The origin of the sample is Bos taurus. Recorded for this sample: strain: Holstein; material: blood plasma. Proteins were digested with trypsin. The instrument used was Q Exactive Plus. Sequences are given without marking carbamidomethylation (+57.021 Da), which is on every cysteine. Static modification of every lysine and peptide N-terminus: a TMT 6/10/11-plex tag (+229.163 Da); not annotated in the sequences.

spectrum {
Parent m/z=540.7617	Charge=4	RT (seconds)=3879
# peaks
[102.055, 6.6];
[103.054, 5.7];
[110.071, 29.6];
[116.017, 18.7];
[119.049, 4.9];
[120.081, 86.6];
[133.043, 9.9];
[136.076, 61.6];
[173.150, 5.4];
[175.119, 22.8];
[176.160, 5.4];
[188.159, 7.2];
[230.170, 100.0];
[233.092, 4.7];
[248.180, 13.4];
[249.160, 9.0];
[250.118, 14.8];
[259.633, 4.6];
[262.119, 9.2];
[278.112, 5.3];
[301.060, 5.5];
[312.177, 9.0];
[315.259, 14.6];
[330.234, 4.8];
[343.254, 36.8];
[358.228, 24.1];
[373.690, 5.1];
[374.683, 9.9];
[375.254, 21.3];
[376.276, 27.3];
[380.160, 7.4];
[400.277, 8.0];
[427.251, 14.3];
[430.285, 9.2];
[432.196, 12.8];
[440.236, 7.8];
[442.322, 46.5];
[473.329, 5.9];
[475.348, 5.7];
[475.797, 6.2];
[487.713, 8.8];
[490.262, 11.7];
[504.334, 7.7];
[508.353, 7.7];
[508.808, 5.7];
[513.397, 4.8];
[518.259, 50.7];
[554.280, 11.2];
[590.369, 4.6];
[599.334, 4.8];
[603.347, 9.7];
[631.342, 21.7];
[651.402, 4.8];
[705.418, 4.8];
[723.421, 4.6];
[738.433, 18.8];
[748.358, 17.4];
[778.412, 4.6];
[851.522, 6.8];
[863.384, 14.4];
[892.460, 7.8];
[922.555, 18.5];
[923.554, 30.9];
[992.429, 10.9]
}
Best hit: QCIFNYLEN[+0.9840]GHNQHR
Certainty: 99%
Alternative assignments: none close
PTMs: deamidation on N9
Theoretical neutral mass: 2159.0170 Da
Error: +0.3 ppm
Share of listed intensity explained: 58%
Bonds covered: 12 of 14
Stretches of unproven order: Y6-L7, G10-H11
Annotated peaks:
imm(E)	102.055
imm(H)	110.071
imm(F)	120.081
imm(C(cam))	133.043
imm(Y)	136.076
y1	175.119
whole tag	230.170
int NY-CO	250.118
int FN	262.119
int NY	278.112
y2	312.177
a1	330.234
b1	358.228
y6^2	374.683
y7^2	432.196
y3	440.236
y8-H2O^2	487.713
a2	490.262
b2	518.259
y4	554.280
a3	603.347
b3	631.342
y6	748.358
b4	778.412
y7	863.384
b5	892.460
y8	992.429